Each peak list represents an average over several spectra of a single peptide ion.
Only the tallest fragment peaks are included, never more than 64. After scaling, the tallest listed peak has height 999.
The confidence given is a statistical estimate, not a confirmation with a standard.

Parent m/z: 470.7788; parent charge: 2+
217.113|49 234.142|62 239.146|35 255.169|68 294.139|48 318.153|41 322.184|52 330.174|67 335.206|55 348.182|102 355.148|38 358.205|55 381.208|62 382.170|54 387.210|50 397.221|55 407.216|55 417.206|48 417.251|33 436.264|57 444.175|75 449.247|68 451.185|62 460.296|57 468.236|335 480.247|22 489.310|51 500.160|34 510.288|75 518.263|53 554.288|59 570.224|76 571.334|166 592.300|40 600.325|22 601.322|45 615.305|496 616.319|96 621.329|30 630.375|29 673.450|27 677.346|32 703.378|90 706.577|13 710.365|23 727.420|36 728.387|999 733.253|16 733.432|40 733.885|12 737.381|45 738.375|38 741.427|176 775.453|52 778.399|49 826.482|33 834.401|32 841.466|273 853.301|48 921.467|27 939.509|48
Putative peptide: VLLFSFSK (confidence 99%)
Calculated mass: 939.5430 Da; Explained intensity: 49%; Residues whose order the peaks leave open: S7-K8
Fragment assignments:
* 234.14 = y2
* 381.21 = y3
* 468.24 = y4
* 615.31 = y5
* 728.39 = y6
* 841.47 = y7
* 217.11 = y2-NH3
* 330.17 = internal LFS-H2O
* 348.18 = internal LFS
* 382.17 = internal FSF

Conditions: The sample under study is from Zea mays. Ions fragmented via CID.